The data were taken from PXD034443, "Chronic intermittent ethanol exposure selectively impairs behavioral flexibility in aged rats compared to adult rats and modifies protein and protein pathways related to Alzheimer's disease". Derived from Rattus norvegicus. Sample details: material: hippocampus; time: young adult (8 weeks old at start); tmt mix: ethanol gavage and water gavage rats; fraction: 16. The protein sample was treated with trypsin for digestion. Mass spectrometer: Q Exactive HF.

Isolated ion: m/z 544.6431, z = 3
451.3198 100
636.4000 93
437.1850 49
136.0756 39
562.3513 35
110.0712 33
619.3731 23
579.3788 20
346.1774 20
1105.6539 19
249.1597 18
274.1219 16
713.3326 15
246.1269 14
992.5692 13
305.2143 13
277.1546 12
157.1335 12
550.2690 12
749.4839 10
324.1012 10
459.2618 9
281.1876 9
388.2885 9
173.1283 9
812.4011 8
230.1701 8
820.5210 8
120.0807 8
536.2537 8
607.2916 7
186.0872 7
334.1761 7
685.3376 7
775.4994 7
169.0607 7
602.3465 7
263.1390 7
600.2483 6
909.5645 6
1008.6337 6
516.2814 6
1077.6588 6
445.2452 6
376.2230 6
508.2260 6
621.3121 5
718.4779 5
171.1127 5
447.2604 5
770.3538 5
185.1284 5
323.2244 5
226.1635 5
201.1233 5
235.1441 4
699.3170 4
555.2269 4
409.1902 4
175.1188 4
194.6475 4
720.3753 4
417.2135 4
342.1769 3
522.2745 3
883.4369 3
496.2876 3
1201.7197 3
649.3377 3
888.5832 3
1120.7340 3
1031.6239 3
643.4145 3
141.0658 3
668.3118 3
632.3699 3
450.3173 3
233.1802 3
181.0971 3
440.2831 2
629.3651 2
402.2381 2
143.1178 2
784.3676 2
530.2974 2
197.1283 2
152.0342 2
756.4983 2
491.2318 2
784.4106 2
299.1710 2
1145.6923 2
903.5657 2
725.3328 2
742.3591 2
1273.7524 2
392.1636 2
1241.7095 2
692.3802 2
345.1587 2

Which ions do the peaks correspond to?
451.3198 → y1 +K[TMTpro]
226.1635 → y1++
579.3788 → y2 +Q
636.4000 → y3 +G
749.4839 → y4 +I
820.5210 → y5 +A
277.1546 → b2 +LY
437.1850 → b3 +C[Carbamidomethyl]
550.2690 → b4 +I
713.3326 → b5 +Y
812.4011 → b6 +V
883.4369 → b7 +A
562.3513 → y2-NH3
619.3731 → y3-NH3
249.1597 → a2
409.1902 → a3
522.2745 → a4
685.3376 → a5
784.4106 → a6
143.1178 → int VA-CO
157.1335 → int AI-CO
171.1127 → int VA
185.1284 → int AI
186.0872 → int GQ
235.1441 → int YV-CO
246.1269 → int C[Carbamidomethyl]I-CO
263.1390 → int YV
274.1219 → int C[Carbamidomethyl]I
299.1710 → int IGQ
324.1012 → int YC[Carbamidomethyl]
334.1761 → int YVA
376.2230 → int IYV
447.2604 → int IYVA
536.2537 → int C[Carbamidomethyl]IYV
600.2483 → int YC[Carbamidomethyl]IY
136.0756 → imm(Y)
305.2143 → whole tag

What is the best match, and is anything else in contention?
LYC[Carbamidomethyl]IYVAIGQK[TMTpro] (secure)

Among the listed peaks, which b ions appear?
b2, b3, b4, b5, b6 and b7.

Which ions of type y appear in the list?
y1, y2, y3, y4 and y5.

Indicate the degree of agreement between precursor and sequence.
Referenced to the computed m/z of 544.6432, the error is -0.2 ppm.

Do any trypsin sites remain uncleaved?
No site was missed.